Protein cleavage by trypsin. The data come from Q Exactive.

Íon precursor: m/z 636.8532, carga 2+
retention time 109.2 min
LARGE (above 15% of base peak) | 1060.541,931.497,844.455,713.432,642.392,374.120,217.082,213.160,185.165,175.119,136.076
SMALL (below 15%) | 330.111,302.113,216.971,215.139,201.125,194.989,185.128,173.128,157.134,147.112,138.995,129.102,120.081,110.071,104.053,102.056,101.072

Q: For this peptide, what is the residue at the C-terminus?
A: Residue: arginine (R).

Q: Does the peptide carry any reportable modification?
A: No reportable modification.

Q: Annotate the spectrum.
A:
175.12	y1
642.39	y6
713.43	y7
844.46	y8
931.50	y9
1060.54	y10
213.16	b2
185.17	a2
173.13	int IS-28
201.13	int IS
217.08	int ES
102.06	E immonium
104.05	M immonium

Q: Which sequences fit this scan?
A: LVESMAPGIISR, 0.99

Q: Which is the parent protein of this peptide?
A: ATP synthase subunit alpha, chloroplastic (atpA, A0T0P4, Thalassiosira pseudonana), residues 129 to 140 (other genes whose proteins hold it: 1).

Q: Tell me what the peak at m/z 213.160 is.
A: Identity of m/z 213.160: b2 - the first 2 residues (LV), charge 1+.

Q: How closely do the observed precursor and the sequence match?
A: Calculation gives m/z 636.8527, hence an error of +0.9 ppm.

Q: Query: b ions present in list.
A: b2.